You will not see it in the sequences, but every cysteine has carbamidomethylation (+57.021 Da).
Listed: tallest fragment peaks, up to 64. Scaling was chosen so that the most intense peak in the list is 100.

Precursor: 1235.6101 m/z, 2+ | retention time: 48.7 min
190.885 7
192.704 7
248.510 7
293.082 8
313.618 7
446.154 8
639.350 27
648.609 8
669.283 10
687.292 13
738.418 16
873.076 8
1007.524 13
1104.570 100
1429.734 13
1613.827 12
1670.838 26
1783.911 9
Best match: AGLDDGSALGPSPDIPPGDVPFTFK (0.90)
Mods: none | Elemental formula: C112H168N26O37 | Calculated monoisotopic mass: 2469.2064 Da | Precursor mass error: -0.3 ppm | Matched intensity: 80% | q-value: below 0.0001 | Protein match: Putative 40S ribosomal protein (CTHT_0018890, G0S2Y0) | Taxon: Chaetomium thermophilum | Precursor neutral mass: 2469.206 Da | Stretches of unproven order: A1-A8, P11-S12, P13-I15, P17-D19, P21-K25
Ion assignments: y5 (639.350), b8-H2O (669.283), b8 (687.292), y6 (738.418), y9 (1007.524), y10 (1104.570), y13 (1429.734), y15 (1613.827), y16 (1670.838), y17 (1783.911)

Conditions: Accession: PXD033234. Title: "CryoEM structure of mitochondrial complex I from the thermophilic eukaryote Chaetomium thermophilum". Organism(s): Thermochaetoides thermophila. Experimental condition: material: purified mitochondrial complex I. Proteins were proteolysed with trypsin. Instrument and fragmentation method: Orbitrap Fusion Lumos, HCD.